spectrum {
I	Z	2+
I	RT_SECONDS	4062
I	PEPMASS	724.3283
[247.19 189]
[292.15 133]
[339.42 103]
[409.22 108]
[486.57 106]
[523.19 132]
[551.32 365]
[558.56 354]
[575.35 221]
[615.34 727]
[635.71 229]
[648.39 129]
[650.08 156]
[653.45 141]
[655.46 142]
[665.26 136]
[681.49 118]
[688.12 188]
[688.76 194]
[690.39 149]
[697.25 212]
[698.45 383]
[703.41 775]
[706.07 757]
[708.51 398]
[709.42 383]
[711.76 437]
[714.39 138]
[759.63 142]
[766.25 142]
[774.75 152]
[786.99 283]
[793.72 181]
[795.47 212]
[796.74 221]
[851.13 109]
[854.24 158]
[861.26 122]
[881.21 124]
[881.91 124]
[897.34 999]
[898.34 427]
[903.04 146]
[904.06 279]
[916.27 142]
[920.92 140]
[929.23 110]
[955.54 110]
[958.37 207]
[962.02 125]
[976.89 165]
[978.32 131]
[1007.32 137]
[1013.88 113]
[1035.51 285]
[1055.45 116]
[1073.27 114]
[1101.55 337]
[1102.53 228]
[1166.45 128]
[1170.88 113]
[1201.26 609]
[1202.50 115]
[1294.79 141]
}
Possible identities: {"SMQGFPFYDKPM": "confident, 99%"}
Theoretical neutral mass: 1446.6312 Da; Error: +7.5 ppm; Intensity explained: 28%; Bonds covered: 7 of 11; Organism: Homo sapiens; Peptide ends: one end was not made by the enzyme
Matched peaks:
y2	247.19
a5 or y8++	523.19
b5	551.32
y10++	615.34
b6	648.39
y5	653.45
b7	795.47
y7	897.34
y7 13C	898.34
b8	958.37
b9-H2O	1055.45
y9	1101.55
y9 13C	1102.53

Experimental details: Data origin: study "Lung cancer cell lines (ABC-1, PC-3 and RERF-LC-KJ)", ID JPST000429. Sample origin: Homo sapiens. Conditions of this sample: strain: ABC-1; material: cells; health: lung adenocarcinoma. Proteolysis was carried out with trypsin. Fragmentation by CID; spectra measured on LTQ Orbitrap. Fragment m/z values are accurate only to about 0.5.